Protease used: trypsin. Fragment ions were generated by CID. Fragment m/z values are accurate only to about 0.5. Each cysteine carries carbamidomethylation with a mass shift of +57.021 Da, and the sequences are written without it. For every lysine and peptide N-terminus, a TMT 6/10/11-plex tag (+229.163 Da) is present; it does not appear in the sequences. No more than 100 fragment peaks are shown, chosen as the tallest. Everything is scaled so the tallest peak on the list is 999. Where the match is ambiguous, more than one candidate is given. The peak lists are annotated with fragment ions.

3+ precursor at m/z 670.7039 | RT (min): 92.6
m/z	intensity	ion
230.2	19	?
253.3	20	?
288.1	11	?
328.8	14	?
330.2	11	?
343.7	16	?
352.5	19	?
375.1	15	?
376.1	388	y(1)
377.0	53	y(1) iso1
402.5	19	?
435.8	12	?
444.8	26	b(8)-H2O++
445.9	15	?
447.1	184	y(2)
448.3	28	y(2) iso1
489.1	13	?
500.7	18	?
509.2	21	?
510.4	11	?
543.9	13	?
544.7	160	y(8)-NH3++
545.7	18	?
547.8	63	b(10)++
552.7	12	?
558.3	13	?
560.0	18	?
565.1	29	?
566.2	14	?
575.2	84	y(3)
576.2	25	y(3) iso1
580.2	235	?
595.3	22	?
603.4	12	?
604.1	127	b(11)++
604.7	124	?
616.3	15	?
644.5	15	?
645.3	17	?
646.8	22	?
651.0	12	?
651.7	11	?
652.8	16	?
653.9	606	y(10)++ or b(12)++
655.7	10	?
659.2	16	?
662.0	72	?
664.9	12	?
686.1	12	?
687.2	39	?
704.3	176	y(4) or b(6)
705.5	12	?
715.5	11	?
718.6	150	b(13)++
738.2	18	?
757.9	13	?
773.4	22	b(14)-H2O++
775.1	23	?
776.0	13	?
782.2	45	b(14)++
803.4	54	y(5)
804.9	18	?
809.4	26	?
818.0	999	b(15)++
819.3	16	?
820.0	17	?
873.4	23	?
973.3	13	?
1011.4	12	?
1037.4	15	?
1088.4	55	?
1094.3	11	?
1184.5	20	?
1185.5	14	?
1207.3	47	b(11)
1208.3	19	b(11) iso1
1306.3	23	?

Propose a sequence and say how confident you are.
1. STAASGTTMGLVEQAK (0.99)

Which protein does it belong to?
Calcium/calmodulin-dependent protein kinase type II subunit beta (CAMK2B, Q13554, Homo sapiens), residues 327 to 342 (not unique: other genes encoding it, 1).

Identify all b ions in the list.
b10, b11, b13, b14 and b15.